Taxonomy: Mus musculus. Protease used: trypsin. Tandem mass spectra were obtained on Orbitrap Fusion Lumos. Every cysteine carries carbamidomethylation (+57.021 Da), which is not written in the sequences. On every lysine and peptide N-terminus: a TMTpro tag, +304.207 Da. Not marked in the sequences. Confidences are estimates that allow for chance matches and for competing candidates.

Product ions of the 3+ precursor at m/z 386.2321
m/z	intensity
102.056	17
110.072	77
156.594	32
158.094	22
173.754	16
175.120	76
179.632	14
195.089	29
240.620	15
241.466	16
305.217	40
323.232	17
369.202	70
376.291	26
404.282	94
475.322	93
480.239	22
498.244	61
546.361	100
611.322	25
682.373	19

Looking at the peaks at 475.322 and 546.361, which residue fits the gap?
They sit 71.039 apart, and that matches alanine (A) (residue mass 71.037).

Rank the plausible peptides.
VAALEGHR [99%]

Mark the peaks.
y1 +R (175.120) | y2(2+) +H (156.594) | y3 +G (369.202) | y4 +E (498.244) | y5 +L (611.322) | y6 +A (682.373) | b1 +V (404.282) | b2 +A (475.322) | b3 +A (546.361) | y1-NH3 (158.094) | y4-H2O (480.239) | y4-H2O(2+) (240.620) | a1 (376.291) | int GH (195.089) | immonium E (102.056) | immonium H (110.072) | cleaved tag (305.217)

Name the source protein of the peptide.
Ankyrin repeat domain 50 (Ankrd50, F7BE84), residues 882 to 889.

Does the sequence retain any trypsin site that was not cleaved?
None were missed.

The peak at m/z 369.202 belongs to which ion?
The signal at m/z 369.202 corresponds to y3, namely the last 3 residues (GHR), charge 1+.

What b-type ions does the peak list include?
b1, b2 and b3.